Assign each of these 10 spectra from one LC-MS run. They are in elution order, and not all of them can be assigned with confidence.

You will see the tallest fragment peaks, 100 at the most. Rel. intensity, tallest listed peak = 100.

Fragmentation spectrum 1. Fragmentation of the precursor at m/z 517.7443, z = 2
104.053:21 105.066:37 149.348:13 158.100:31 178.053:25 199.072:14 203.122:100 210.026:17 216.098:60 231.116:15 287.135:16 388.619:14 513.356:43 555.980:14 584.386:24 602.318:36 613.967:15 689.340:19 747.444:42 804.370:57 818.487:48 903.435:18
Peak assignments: a2 (203.122); y8 (804.370); y6 (602.318); imm M (104.053); y7 (689.340); y9 (903.435); b2 (231.116)
Peptide candidates:
#1 MVDSPETAGK (confidence 90%)
Observed mass: 1033.474 Da; Order not shown by the fragments: P5-K10
Likely interfering peptide: SQAYAPLKR (2+), giving b2 (216.098); b3 (287.135); y5 (584.386); y6 (747.444); y7 (818.487)

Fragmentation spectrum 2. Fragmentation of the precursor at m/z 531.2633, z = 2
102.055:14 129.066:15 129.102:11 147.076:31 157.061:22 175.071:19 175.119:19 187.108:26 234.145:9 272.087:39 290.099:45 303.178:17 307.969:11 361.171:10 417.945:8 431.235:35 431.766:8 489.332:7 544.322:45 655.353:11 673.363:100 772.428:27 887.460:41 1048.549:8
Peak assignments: y5 (673.363); b3 (290.099); y4 (544.322); y7 (887.460); b3-H2O (272.087); y3 (431.235); a2 (147.076); y6 (772.428); b2-H2O (157.061); y1 (175.119); b2 (175.071); y2 (303.178); imm E (102.055); y5-H2O (655.353)
Peptide candidates:
#1 SSDVELQQR (confidence 99%)
Observed mass: 1060.512 Da; Order not shown by the fragments: none

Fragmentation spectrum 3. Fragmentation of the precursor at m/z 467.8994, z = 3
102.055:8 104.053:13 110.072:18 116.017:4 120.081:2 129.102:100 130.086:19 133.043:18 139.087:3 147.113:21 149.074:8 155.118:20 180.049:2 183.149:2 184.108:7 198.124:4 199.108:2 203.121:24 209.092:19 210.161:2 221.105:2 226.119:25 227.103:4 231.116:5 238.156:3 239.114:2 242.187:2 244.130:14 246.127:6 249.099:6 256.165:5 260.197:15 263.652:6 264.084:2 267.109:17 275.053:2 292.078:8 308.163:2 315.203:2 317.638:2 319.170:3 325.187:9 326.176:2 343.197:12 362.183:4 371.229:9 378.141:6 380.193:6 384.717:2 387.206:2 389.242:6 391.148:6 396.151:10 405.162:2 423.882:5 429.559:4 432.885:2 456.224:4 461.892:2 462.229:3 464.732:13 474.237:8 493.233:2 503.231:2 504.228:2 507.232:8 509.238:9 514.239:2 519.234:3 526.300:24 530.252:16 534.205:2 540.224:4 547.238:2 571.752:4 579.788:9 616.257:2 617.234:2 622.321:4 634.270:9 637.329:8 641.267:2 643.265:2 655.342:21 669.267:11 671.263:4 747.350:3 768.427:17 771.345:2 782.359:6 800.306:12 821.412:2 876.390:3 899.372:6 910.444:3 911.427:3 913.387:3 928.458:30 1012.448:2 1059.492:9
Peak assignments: y1-H2O (129.102); y7 (928.458); b2-H2O (226.119); y4 (526.300); internal VM-CO (203.121); y1 (147.113); y5 (655.342); y1-NH3 (130.086); imm C(cam) (133.043); imm H (110.072); internal EH (267.109); y6 (768.427); y8^2 (530.252); y2 (260.197); b2 (244.130); imm M (104.053); y7^2 (464.732); b3 (343.197); internal EHE (396.151); y3-H2O (371.229); y8 (1059.492); internal IEHE (509.238); b5 (634.270); b3-H2O (325.187); y9^2 (579.788); internal MC[Carbamidomethyl] (292.078); imm E (102.055); b4 (474.237); b8^2 (507.232); y5-H2O (637.329); internal EHE-H2O (378.141); internal VMC[Carbamidomethyl] (391.148); internal IEH (380.193); y3 (389.242); y4^2 (263.652); internal EH-H2O (249.099); internal VM (231.116); b9^2 (571.752); y10^3 (429.559); b4-H2O (456.224); internal IEH-H2O (362.183); b2-NH3 (227.103); internal C[Carbamidomethyl]IEH (540.224); y7-H2O (910.444); y7-NH3 (911.427); prec-NH3^3 (462.229); b6 (747.350); b7 (876.390); y5-H2O^2 (319.170); internal MC[Carbamidomethyl]-CO (264.084); y2-H2O (242.187); internal EH-CO (239.114); a3 (315.203); b3-NH3 (326.176); prec-H2O^3 (461.892); b5^2 (317.638); internal MC[Carbamidomethyl]I (405.162); internal VMC[Carbamidomethyl]I (504.228); y6^2 (384.717); b5-H2O (616.257); internal MC[Carbamidomethyl]IE (534.205)
Peptide candidates:
#1 DKVMC[Carbamidomethyl]IEHEIK (confidence 99%)
Observed mass: 1400.676 Da; Order not shown by the fragments: none

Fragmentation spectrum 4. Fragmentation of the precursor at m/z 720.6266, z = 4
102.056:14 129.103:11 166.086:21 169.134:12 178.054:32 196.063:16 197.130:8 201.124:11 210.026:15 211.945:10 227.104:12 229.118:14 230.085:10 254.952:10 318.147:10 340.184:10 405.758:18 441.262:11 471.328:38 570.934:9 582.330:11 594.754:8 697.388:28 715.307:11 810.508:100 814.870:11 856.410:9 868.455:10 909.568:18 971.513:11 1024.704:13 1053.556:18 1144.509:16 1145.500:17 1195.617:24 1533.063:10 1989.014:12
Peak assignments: y7 (810.508); y4 (471.328); y7^2 (405.758); y8 (909.568); b10 (1144.509); b2 (229.118); imm E (102.056); a2 (201.124); y1-H2O (129.103); internal PEI (340.184)
Peptide candidates:
#1 VEQNEESKEAPVADTTEIVPEIPVKK (confidence 60%)
#2 anything else (confidence 40%)
Observed mass: 2878.477 Da

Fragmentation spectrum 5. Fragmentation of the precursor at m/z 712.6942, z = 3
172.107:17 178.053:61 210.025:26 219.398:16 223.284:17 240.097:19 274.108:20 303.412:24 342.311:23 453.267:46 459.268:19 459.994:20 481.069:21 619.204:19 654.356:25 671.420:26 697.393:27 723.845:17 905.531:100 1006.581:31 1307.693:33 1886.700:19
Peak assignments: y8 (905.531); y8^2 (453.267); y12 (1307.693); y9 (1006.581); y6 (671.420); y12^2 (654.356); y4 (459.268); a2 (172.107)
Peptide candidates:
#1 QAEQDSAVSDVTPHIVNIGR (confidence 90%)
Observed mass: 2135.061 Da; Order not shown by the fragments: Q1-V8, S9-V11, P13-H14, I15-V16, N17-R20

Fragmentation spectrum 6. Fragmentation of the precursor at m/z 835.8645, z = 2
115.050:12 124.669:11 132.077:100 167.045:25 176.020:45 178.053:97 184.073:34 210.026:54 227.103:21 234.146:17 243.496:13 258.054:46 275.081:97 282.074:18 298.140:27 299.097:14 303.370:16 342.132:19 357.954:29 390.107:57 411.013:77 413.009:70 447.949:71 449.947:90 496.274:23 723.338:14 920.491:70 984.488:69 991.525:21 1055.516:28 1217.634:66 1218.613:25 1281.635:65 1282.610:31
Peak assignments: b2 (275.081); y8-CH4SO (920.491); y8 (984.488); y11 (1281.635); b3 (390.107); b2-NH3 (258.054); y9 (1055.516); internal PEA (298.140); y4 (496.274); y9-CH4SO (991.525); internal DPE (342.132); y2 (234.146)
Peptide candidates:
#1 NC[Carbamidomethyl]DPEAPLMM[Oxidation]YVSK (confidence 50%)
#2 NC[Carbamidomethyl]DPEAPLM[Oxidation]MYVSK (confidence 40%)
Positional isomers that this scan does not fully resolve.
Observed mass: 1669.714 Da

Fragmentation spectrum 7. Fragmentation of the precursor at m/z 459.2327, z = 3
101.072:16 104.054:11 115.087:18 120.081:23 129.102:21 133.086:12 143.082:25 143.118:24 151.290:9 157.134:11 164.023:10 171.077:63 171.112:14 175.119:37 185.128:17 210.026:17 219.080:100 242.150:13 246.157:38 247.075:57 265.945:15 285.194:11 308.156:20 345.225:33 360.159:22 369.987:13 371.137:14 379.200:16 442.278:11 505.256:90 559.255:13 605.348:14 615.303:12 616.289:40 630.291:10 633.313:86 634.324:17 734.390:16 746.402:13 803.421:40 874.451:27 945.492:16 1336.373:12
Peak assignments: a2 (219.080); y4 (505.256); y5 (633.313); b2 (247.075); y7 (803.421); y5-NH3 (616.289); y2 (246.157); y1 (175.119); y3 (345.225); y8 (874.451); internal AA (143.082); internal GL-CO (143.118); b3 (360.159); internal AA-CO (115.087); internal LA (185.128); y9 (945.492); imm Q (101.072); internal GL (171.112); y6 (746.402); internal LQ (242.150); imm M (104.054); internal LA-CO (157.134); b7 (630.291)
Peptide candidates:
#1 DMLAAAGLQC[Carbamidomethyl]VAR (confidence 99%)
Observed mass: 1374.676 Da; Order not shown by the fragments: D1-M2

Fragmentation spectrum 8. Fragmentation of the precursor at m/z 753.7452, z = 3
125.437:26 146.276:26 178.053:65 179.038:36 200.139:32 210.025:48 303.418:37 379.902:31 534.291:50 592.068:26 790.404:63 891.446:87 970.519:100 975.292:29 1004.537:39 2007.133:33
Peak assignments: b9 (970.519); y10 (891.446); y9 (790.404); y6 (534.291); y11 (1004.537); a2 (200.139)
Peptide candidates:
#1 NLKADTIVDIATLTGAQGTATGK (confidence 60%)
#2 anything else (confidence 40%)
Observed mass: 2258.214 Da

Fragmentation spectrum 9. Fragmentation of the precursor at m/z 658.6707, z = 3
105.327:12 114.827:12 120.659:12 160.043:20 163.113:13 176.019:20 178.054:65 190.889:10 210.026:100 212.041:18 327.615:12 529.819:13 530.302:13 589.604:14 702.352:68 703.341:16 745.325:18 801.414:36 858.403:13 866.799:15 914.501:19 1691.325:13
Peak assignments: y7 (702.352); y8 (801.414); y9 (914.501); b7 (745.325); y5 (530.302); b8 (858.403)
Peptide candidates:
#1 M[Oxidation]ESVAPNLTTLVGDQVGAR (confidence 90%)
Observed mass: 1972.990 Da; Order not shown by the fragments: M1-N7, G13-D14, Q15-R19

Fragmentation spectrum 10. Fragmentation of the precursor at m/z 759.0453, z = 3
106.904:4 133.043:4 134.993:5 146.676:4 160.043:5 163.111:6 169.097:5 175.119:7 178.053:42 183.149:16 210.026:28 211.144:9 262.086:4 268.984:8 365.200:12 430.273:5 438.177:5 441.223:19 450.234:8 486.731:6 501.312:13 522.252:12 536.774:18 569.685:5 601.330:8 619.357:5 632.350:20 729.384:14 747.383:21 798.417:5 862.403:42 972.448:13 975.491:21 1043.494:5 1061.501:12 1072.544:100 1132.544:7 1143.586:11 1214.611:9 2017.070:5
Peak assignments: y10 (1072.544); y8 (862.403); y9 (975.491); y7 (747.383); y6 (632.350); y10^2 (536.774); internal PL-CO (183.149); b7 (729.384); b9-H2O (972.448); y5 (501.312); b10 (1061.501); y11 (1143.586); y12 (1214.611); internal PL (211.144); b6 (601.330); y1 (175.119); b11 (1132.544); b10-H2O (1043.494); y4 (430.273); b2 (169.097); internal C[Carbamidomethyl]T (262.086); imm C(cam) (133.043)
Peptide candidates:
#1 APVYGLQC[Carbamidomethyl]TAAAPLDDMAALAR (confidence 99%)
Observed mass: 2274.114 Da; Order not shown by the fragments: A1-P2, V3-L6, C8-A10, A19-A21

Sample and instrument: For digestion, trypsin was used. Instrument and fragmentation method: Q Exactive, HCD.